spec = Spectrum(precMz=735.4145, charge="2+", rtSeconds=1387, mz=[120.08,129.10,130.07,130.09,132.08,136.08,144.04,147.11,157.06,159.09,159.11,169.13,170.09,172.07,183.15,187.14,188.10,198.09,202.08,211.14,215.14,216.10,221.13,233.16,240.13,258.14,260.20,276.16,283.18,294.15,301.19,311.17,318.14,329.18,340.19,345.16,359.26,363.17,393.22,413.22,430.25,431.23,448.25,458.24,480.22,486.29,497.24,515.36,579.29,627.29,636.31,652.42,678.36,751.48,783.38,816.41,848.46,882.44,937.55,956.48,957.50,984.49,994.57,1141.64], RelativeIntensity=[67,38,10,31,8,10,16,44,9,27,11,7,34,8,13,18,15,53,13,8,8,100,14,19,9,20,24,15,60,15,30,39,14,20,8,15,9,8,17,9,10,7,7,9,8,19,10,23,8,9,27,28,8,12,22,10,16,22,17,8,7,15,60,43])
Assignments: none made
Suggested sequence: unknown

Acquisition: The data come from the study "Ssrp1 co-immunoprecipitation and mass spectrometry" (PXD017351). The origin of the sample is Mus musculus. Anti-HA magnetic bead immunoprecipitation from cell lysates, SDS elution, SDS-PAGE, digestion and labelling; EASY-nLC 1200 coupled to Q Exactive HF-X; searched with Proteome Discoverer 2.2. Proteins were digested with trypsin. MS/MS fragmentation: HCD.